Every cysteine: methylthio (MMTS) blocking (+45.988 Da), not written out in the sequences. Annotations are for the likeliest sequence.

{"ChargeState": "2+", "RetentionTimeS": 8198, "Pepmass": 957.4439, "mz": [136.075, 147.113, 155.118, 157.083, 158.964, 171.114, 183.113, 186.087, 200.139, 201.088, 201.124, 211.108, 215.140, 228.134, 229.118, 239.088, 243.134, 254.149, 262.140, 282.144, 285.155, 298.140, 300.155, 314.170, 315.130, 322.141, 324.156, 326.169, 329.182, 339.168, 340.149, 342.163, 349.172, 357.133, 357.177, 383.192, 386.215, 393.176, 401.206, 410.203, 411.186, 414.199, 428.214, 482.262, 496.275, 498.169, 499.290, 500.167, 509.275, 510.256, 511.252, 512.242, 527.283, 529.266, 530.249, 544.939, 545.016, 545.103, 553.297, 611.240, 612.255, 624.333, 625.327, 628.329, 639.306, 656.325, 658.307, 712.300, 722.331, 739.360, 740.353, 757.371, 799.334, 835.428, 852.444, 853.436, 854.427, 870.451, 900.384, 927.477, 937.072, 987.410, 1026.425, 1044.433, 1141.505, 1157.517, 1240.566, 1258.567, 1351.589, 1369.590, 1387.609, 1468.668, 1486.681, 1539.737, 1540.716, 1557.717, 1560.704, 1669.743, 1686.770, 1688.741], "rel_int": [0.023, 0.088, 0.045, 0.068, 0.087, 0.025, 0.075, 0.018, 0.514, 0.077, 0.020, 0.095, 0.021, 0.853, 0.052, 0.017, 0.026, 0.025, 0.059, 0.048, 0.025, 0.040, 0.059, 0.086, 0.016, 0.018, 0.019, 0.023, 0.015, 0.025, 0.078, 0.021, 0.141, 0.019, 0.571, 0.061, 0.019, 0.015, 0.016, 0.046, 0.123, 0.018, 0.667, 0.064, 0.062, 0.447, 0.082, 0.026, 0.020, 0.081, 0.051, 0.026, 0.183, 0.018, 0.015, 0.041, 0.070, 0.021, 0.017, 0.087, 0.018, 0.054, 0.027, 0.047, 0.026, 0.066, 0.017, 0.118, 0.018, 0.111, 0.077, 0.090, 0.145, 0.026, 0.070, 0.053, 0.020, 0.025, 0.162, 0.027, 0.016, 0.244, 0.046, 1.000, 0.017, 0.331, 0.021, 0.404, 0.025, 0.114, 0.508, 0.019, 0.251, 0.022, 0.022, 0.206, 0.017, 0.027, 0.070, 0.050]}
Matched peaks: y(1) (147.113), internal AV (171.114), a(2) (200.139), internal EA (201.088), internal VE-CO (201.124), b(2)-NH3 (211.108), internal TL (215.140), b(2) (228.134), internal VE (229.118), internal LE (243.134), y(2) (262.140), internal EAV-H2O (282.144), internal EAV (300.155), internal LEA (314.170), a(3) (329.182), b(3)-H2O (339.168), b(3)-NH3 (340.149), y(3) (349.172), b(3) (357.177), internal AVET (401.206), b(4)-H2O (410.203), b(4)-NH3 (411.186), b(4) (428.214), y(4) (498.169), a(5) (499.290), b(5)-H2O (509.275), b(5)-NH3 (510.256), b(5) (527.283), a(6) (628.329), b(6) (656.325), y(6) (712.300), b(7)-H2O (739.360), b(7)-NH3 (740.353), b(7) (757.371), y(7) (799.334), b(8)-H2O (852.444), b(8)-NH3 (853.436), b(8) (870.451), y(8) (900.384), b(9) (927.477), y(9) (987.410), y(10)-H2O (1026.425), y(10) (1044.433), y(11) (1157.517), y(12) (1258.567), y(13)-H2O (1369.590), y(13) (1387.609), y(14)-H2O (1468.668), y(14) (1486.681), y(15) (1557.717), y(16)-NH3 (1669.743), y(16) (1686.770)
What it could be:
  NLEAVETLGSTSTICSDK - very strong
Modified residues: only the fixed ones
Elemental formula: C77H132N20O32S2
Calculated monoisotopic mass: 1912.8758 Da
Matched intensity: 85%
Bonds covered: 15 of 17
Precursor neutral mass: 1912.873 Da
Order not fixed by the main ion series: N1-L2, T13-I14

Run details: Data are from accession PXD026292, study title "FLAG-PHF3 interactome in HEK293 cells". Origin (species): Homo sapiens. Sample details: strain: HEK293T; material: cells (anti-FLAG immunoprecipitate); time: 48 h after transfection. Peptides were generated by digestion with trypsin. Which instrument and fragmentation? Q Exactive and HCD.